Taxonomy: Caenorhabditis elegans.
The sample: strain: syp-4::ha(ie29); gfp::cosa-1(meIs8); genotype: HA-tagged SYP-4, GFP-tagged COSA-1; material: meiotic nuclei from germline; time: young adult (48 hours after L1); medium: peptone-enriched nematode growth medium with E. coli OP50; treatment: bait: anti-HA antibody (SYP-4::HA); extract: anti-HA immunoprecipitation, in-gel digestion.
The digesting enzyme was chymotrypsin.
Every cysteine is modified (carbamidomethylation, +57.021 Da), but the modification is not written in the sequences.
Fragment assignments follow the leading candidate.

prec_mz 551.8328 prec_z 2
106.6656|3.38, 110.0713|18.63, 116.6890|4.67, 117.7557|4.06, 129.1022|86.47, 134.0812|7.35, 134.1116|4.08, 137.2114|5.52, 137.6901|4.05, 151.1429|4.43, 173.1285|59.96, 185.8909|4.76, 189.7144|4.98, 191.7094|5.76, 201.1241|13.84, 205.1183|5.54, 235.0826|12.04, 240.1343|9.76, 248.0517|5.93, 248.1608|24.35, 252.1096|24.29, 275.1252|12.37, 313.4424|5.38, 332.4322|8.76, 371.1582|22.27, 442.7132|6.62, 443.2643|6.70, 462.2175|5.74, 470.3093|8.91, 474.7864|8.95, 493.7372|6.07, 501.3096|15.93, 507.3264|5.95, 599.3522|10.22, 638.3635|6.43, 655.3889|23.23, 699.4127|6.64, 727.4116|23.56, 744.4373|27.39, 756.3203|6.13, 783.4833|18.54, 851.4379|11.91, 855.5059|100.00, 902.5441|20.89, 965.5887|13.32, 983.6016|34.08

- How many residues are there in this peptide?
  Peptide length = 9 residues.

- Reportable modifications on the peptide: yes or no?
  No, none to report.

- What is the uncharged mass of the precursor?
  Take the m/z, subtract 1.00728, multiply what remains by 2, and you get 1101.651 Da.

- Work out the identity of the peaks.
  a2	173.1285
b2	201.1241
y2	248.1608
y7-NH3 2+	443.2643
b4	470.3093
y8 2+	501.3096
b5	599.3522
a6	699.4127
b6	727.4116
b7	855.5059
y7	902.5441
b8-H2O	965.5887
b8	983.6016

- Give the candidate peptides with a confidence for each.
  1. TVIREQKKT 99%

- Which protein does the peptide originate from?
  Vitellogenin-1 (vit-1, P55155), residues 190 to 198 (other genes whose proteins hold it: 1).